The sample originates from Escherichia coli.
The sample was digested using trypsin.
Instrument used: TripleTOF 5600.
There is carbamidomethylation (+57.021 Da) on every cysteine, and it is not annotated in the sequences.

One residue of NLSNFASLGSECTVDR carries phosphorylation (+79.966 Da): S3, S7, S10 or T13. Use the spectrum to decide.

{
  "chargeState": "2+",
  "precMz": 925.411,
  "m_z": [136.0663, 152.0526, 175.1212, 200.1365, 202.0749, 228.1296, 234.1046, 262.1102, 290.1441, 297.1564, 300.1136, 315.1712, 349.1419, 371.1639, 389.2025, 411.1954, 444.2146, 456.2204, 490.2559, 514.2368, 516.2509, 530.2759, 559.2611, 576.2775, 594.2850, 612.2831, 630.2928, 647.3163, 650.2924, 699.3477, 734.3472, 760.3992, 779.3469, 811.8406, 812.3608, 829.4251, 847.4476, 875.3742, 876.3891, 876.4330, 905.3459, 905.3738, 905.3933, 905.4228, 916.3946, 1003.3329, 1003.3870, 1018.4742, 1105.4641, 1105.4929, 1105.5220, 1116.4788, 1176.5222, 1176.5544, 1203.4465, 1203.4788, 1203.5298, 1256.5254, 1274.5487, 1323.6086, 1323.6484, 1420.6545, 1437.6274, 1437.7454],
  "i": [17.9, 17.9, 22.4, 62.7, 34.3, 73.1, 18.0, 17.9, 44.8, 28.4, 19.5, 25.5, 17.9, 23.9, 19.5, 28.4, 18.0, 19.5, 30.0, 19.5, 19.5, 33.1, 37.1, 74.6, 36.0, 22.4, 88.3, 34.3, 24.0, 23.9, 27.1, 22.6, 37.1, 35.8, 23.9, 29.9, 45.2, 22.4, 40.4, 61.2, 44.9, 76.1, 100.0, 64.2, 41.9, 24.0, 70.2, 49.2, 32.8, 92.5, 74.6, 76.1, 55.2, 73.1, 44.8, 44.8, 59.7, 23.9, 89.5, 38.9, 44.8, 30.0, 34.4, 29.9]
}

It sits on S10: NLSNFASLGS[Phospho]ECTVDR. b7 at 734.3472 and b8 at 847.4476 can be matched with the modification on S10, but not with it on S7. The fragment evidence, y4 at 490.2559, y5 at 650.2924 and y6 at 779.3469, agrees with S10 but not with T13. Putting the modification on S10 matches b5 at 576.2775, b8 at 847.4476 and y10 at 1203.4788; putting it on S3 does not.

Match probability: 0.99
Annotated peaks: y1 = 175.1212 | a2 = 200.1365 | y2 = 290.1441 | b3-H2O = 297.1564 | b3 = 315.1712 | b4-H2O = 411.1954 | y4 = 490.2559 | b5-NH3 = 559.2611 | b5 = 576.2775 | b6-NH3 = 630.2928 | b6 = 647.3163 | y5 = 650.2924 | b7 = 734.3472 | y6 = 779.3469 | y14++ = 811.8406 | b8-H2O = 829.4251 | b8 = 847.4476 | precursor-H3PO4++ = 876.3891 | y8-H3PO4 = 905.3738 | precursor-H2O++ = 916.3946 | y9-H3PO4 = 1018.4742 | y10-H3PO4 = 1105.4929 | y11-H3PO4 = 1176.5222 | y10 = 1203.4788 | y12-H3PO4 = 1323.6086 | y13-H3PO4 = 1437.6274